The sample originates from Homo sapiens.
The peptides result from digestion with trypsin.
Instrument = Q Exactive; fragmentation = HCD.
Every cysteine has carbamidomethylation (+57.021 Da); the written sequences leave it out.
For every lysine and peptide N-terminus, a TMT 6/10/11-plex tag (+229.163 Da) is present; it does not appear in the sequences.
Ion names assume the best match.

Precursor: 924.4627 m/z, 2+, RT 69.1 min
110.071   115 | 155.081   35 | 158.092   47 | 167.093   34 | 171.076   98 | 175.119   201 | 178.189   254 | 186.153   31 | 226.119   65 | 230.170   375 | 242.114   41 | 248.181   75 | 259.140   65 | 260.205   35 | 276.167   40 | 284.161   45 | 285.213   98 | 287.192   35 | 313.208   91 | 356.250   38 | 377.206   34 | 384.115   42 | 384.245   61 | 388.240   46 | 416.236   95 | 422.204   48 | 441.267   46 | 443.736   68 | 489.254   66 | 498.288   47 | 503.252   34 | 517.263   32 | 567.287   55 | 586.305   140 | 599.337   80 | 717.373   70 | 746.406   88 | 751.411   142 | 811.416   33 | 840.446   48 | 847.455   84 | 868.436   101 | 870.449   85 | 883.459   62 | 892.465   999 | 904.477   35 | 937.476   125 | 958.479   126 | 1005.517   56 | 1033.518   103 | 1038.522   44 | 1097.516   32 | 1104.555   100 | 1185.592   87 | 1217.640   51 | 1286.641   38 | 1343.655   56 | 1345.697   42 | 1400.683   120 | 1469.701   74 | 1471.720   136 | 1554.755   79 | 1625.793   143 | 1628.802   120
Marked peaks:
ion	m/z
y1	175.119
y2	276.167
y4	567.287
y6	751.411
y8	937.476
y9	1038.522
y10	1185.592
y11	1286.641
y12	1343.655
y13	1400.683
y14	1471.720
b1	377.206
b9	1097.516
y1-NH3	158.092
y2-NH3	259.140
y3-NH3	422.204
b2-CH4SO	384.245
b3-CH4SO	441.267
b4-CH4SO	498.288
b5-CH4SO	599.337
b6-CH4SO	746.406
b7-CH4SO	847.455
b8-CH4SO	904.477
b9-CH4SO	1033.518
b10-CH4SO	1104.555
b11-CH4SO	1217.640
b12-CH4SO	1345.697
b13-H2O	1554.755
prec-CH4SO++	892.465
whole tag	230.170
Call: M[+15.9949]AGGTFTGEALQYTR
Confidence: 99%
Not ruled out: none
Elemental formula: C77[13C]4H127N20[15N]O26S; Share of listed intensity explained: 58%; Cleavages seen: 11 of 14; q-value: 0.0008; Protein match: Collagen alpha-1(VI) chain (COL6A1, P12109); Residues: 697-711; Measured neutral mass: 1846.911 Da; Order not fixed by the main ion series: G8-E9, A10-L11, Q12-Y13